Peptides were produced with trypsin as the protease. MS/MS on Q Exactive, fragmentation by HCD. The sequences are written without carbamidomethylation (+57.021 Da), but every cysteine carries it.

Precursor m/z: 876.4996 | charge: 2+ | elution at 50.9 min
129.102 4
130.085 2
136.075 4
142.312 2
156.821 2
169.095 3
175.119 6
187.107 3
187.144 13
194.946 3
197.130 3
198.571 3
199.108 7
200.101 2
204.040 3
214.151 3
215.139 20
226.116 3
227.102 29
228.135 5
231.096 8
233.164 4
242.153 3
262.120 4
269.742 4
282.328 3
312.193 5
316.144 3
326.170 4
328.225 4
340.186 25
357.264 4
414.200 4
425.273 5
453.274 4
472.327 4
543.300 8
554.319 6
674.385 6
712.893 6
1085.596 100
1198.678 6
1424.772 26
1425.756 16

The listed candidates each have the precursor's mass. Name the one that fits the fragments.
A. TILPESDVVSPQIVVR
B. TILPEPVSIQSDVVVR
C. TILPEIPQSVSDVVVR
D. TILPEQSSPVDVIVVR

Best fit: C
Matched b and y fragment ions: 8 for A, 10 for B, 12 for C and 8 for D.

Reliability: very strong
Peaks accounted for: 175.119 [y1]; 472.327 [y4]; 674.385 [y6]; 1085.596 [y10]; 543.300 [y10++]; 1198.678 [y11]; 1424.772 [y13]; 712.893 [y13++]; 215.139 [b2]; 328.225 [b3]; 425.273 [b4]; 554.319 [b5]; 197.130 [b2-H2O]; 187.144 [a2]; 169.095 [SV-H2O internal]; 187.107 [SV internal]; 199.108 [PE-CO internal]; 227.102 [PE internal]; 340.186 [LPE internal]; 453.274 [ILPE internal]